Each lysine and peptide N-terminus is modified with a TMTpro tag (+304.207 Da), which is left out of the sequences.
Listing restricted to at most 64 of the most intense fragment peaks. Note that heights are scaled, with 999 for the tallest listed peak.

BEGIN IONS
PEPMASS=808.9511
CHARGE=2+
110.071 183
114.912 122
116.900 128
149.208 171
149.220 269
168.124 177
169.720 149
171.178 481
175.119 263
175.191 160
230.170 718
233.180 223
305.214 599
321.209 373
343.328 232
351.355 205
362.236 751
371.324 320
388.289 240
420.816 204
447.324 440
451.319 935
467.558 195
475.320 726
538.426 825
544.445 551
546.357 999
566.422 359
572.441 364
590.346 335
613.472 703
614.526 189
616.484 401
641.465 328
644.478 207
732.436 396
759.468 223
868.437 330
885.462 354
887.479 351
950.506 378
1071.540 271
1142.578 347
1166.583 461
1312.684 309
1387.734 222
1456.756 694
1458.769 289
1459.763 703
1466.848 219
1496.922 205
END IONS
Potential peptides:
1) GIAWW[Dioxidation]TDK | 90%
Mods: dioxidation on W5
Intensity explained: 36%
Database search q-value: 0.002
Order not fixed by the main ion series: T6-D7
Peak labels:
305.214  cleaved tag
362.236  b1
447.324  a2
451.319  y1
475.320  b2
546.357  b3
732.436  b4
868.437  y4-NH3
885.462  y4
950.506  b5
1071.540  y5
1142.578  y6
1166.583  b7

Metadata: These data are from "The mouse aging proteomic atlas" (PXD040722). The sample was taken from Mus musculus. Experimental condition: strain: C57BL/6J; genotype: wild type; mixed in run: ages 6, 15, 24 and 30 months. The proteins were cleaved with trypsin. Instrument for these spectra: Orbitrap Fusion Lumos.